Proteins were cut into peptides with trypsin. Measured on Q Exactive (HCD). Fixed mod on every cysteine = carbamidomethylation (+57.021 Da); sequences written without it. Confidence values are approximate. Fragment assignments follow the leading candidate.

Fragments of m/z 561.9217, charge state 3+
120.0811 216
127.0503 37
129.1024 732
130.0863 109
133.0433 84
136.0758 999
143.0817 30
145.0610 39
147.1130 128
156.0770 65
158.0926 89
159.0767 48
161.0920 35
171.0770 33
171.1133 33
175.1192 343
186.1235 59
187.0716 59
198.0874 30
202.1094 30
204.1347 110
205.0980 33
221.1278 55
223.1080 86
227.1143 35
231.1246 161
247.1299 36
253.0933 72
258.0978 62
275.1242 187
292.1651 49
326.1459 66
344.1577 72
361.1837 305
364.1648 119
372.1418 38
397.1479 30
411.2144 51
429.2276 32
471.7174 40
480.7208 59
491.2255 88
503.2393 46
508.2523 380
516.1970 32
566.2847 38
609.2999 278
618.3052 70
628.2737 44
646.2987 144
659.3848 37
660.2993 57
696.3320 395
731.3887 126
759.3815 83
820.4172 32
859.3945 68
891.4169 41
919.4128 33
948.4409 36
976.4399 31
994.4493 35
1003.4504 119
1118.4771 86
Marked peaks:
175.1192  y1 +R
361.1837  y3 +GE
508.2523  y4 +F
609.2999  y5 +T
696.3320  y6 +S
859.3945  y7 +Y
1003.4504  y9 +GS
1118.4771  y10 +D
628.2737  y11²⁺ +H
292.1651  b2 +YK
429.2276  b3 +H
566.2847  b4 +H
158.0926  y1-NH3
344.1577  y3-NH3
491.2255  y4-NH3
411.2144  b3-H2O
127.0503  int. GS-H2O
145.0610  int. GS
159.0767  int. GE-CO
187.0716  int. GE
205.0980  int. FG
247.1299  int. HH-CO
253.0933  int. HD
275.1242  int. HH
397.1479  int. HDGS
120.0811  immonium F
136.0758  immonium Y
Best match: YKHHDGSYSTFGER
Confidence: 0.98
Close rivals: none
Modified residues: none
Molecular formula: C74H102N22O24
Calculated monoisotopic mass: 1682.7437 Da
Precursor error: -0.3 ppm
Matched intensity: 58%
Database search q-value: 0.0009
Specificity: one end was not made by the enzyme
Order not fixed by the main ion series: Y1-K2, G6-S7, G12-E13